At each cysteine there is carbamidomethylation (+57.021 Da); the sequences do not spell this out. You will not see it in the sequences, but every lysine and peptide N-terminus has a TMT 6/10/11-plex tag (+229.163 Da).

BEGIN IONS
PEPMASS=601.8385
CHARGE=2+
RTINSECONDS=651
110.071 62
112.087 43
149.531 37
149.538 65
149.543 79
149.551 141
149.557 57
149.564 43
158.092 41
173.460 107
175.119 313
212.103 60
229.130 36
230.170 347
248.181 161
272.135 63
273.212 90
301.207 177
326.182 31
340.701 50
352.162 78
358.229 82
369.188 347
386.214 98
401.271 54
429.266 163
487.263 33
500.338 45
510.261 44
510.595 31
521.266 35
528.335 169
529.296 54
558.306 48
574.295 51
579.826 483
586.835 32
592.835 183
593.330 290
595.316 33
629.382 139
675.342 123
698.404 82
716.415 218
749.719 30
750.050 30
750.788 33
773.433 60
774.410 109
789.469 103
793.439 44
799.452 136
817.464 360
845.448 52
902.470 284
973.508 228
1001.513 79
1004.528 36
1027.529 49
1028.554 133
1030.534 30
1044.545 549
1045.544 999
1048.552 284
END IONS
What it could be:
- AGAVTSTPNR (confidence 0.99)
Modified residues: only the fixed ones
Monoisotopic mass: 1201.6618 Da
Matched intensity: 51%
Bond coverage: 8 of 9
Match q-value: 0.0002
Protein match: Protein phosphatase 1H (PPM1H, Q9ULR3)
Protein positions: 107-116
Protein's organism: Homo sapiens
Fragment annotation: y1 = 175.12, y3 = 386.21, y4 = 487.26, y5 = 574.30, y6 = 675.34, y7 = 774.41, y8 = 845.45, y9 = 902.47, b1 = 301.21, b2 = 358.23, b3 = 429.27, b4 = 528.34, b5 = 629.38, b6 = 716.42, b7 = 817.46, b9 = 1028.55, y1-NH3 = 158.09, y2-NH3 = 272.14, y3-NH3 = 369.19, b6-H2O = 698.40, b7-H2O = 799.45, a1 = 273.21, a3 = 401.27, a4 = 500.34, a7 = 789.47, p-H2O 2+ = 592.84, p-NH3 2+ = 593.33, internal-PN = 212.10, immonium R-NH3 = 112.09, intact tag = 230.17

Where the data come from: Sample source (organism): Homo sapiens. Sample details: material: sperm from semen; clinical group: normal. Protease used: trypsin. The instrument in this experiment was Orbitrap Fusion; ions were fragmented by HCD.